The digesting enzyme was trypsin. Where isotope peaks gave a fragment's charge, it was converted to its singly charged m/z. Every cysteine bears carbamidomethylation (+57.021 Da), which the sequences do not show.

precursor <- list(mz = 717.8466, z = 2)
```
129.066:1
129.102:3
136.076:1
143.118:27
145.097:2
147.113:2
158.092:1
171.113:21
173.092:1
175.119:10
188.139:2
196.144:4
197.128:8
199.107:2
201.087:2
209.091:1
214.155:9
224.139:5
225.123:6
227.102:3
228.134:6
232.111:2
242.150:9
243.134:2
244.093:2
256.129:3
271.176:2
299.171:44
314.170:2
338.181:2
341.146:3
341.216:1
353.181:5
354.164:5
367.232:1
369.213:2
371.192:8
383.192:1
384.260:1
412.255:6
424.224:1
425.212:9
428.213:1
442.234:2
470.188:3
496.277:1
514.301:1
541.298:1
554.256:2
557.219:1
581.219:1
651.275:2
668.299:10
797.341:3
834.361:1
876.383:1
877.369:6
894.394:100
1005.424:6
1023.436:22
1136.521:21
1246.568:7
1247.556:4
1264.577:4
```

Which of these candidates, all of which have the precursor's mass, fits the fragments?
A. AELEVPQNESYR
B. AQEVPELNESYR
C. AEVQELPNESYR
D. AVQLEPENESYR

D

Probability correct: 0.99
Labelled peaks:
136.08  imm. Y
143.12  a2
158.09  y1-NH3
171.11  b2
175.12  y1
199.11  int EP-CO
209.09  int EP-H2O
214.16  int QL-CO
225.12  int LE-H2O
227.10  int EP
228.13  int VQ
242.15  int QL
243.13  int LE
244.09  int EN
271.18  a3
299.17  b3
338.18  y2
341.15  int PEN
341.22  int VQL
353.18  int QLE-H2O
371.19  int QLE
384.26  a4
412.26  b4
425.21  y3
470.19  int EPEN
541.30  b5
554.26  y4
557.22  int PENES
651.28  y5-NH3
668.30  y5
797.34  y6
876.38  y7-H2O
877.37  y7-NH3
894.39  y7
1005.42  y8-H2O
1023.44  y8
1136.52  y9
1246.57  y10-H2O
1247.56  y10-NH3
1264.58  y10